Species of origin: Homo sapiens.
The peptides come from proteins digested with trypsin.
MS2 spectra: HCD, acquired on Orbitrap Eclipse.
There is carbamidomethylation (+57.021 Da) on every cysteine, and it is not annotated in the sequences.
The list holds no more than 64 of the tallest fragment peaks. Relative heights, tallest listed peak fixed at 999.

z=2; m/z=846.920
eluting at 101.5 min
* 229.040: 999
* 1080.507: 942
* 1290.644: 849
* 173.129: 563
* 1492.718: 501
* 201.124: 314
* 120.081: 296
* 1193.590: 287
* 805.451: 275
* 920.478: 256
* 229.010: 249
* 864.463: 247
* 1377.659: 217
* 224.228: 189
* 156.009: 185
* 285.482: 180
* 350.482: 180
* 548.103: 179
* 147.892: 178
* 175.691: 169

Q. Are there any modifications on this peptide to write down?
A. No modifications to list.

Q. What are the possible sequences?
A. TVDSPICDFLELQR
How sure: 90%
Runners-up: n/a

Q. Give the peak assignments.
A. y6 (805.451), y7 (920.478), y8 (1080.507), y9 (1193.590), y10 (1290.644), b2 (201.124), a2 (173.129), immonium F (120.081)

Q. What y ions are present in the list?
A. y6, y7, y8, y9 and y10.